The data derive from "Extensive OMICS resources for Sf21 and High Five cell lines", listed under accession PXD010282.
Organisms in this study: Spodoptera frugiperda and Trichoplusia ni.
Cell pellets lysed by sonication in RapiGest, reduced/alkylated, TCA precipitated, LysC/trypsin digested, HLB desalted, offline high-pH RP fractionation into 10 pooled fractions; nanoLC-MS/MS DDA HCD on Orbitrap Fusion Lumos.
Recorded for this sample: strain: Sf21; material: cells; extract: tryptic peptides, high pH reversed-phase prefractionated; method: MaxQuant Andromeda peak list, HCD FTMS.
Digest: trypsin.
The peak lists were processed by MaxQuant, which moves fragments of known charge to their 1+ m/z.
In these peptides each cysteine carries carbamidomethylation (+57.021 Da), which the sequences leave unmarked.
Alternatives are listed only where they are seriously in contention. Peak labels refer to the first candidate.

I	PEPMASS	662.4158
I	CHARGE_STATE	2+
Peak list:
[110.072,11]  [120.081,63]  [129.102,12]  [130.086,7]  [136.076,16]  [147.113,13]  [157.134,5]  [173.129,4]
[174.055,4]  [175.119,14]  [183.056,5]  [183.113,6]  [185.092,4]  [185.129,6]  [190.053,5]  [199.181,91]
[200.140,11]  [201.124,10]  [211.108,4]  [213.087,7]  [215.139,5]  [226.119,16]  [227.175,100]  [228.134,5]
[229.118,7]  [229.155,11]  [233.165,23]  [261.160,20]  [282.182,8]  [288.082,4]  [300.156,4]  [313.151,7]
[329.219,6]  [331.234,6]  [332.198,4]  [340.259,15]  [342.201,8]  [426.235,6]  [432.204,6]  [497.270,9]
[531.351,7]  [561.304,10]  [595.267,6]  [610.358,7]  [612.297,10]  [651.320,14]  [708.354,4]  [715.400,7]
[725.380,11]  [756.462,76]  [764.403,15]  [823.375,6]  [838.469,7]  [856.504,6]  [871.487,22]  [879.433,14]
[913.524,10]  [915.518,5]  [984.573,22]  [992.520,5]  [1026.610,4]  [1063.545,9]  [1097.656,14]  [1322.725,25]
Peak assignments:
m/z 147.113: y1+
m/z 331.234: y3+
m/z 531.351: y5+
m/z 756.462: y7+
m/z 871.487: y8+
m/z 984.573: y9+
m/z 1097.656: y10+
m/z 227.175: b2+
m/z 340.259: b3+
m/z 129.102: y1-H2O+
m/z 130.086: y1-NH3+
m/z 199.181: a2+
m/z 157.134: int(LA-CO)
m/z 173.129: int(SL-CO)
m/z 183.113: int(SL-H2O)
m/z 185.092: int(DP-CO)
m/z 185.129: int(LA)
m/z 201.124: int(SL)
m/z 213.087: int(DP)
m/z 226.119: int(PQ)
m/z 229.118: int(LD)
m/z 313.151: int(PQS)
m/z 342.201: int(ILD)
m/z 426.235: int(PQSL)
m/z 497.270: int(PQSLA)
m/z 610.358: int(PQSLAI)
Peptide candidates:
- ILILDPQSLAIK [almost certain, 99%]
Intensity explained: 55%; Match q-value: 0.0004; Residues whose order the peaks leave open: P6-Q7, S8-L9, A10-I11